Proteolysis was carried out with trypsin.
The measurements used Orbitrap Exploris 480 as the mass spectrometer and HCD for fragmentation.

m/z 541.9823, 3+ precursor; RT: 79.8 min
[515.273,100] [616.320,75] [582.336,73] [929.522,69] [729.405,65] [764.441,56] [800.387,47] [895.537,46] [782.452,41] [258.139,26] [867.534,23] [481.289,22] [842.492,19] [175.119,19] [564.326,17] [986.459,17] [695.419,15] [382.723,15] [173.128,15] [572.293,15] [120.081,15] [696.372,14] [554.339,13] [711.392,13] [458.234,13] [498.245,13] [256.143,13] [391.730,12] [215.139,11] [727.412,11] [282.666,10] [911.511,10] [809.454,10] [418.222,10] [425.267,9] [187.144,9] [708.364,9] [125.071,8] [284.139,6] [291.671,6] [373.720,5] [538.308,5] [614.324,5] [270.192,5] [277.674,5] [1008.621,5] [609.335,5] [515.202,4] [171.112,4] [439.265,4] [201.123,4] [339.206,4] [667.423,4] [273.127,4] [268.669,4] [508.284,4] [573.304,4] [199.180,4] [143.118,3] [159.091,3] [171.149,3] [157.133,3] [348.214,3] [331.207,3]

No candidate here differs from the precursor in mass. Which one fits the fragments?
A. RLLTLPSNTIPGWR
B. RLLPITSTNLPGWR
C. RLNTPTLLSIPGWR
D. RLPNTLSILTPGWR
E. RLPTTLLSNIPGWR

Answer: D

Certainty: 0.99
Annotation: y1 (175.119) | y3 (418.222) | y4 (515.273) | y4++ (258.139) | y5 (616.320) | y6 (729.405) | y7 (842.492) | y8 (929.522) | b2 (270.192) | b4 (481.289) | b5 (582.336) | b5++ (291.671) | b6 (695.419) | b6++ (348.214) | b7 (782.452) | b7++ (391.730) | b8 (895.537) | b9 (1008.621) | y4-NH3 (498.245) | y6-H2O (711.392) | y8-H2O (911.511) | b5-H2O (564.326) | b5-H2O++ (282.666) | b6-H2O++ (339.206) | b7-H2O (764.441) | b7-H2O++ (382.723) | b8-H2O++ (439.265) | a5 (554.339) | a6 (667.423) | int LS-CO (173.128) | int TL-CO (187.144) | int LS (201.123) | int TL (215.139) | imm(W) (159.091)